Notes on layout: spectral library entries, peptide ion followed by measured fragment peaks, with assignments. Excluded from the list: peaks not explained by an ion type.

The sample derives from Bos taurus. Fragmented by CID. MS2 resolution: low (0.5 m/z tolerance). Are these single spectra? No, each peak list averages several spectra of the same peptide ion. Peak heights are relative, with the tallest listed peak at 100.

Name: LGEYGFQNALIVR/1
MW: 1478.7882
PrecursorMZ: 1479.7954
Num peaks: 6
963.40 9 b9-NH3
1180.60 100 y10
1181.60 10 y10 M+1
1309.70 8 y11
1461.70 39 p-H2O
1462.70 65 p-NH3
Confidence in the match: very strong, 99%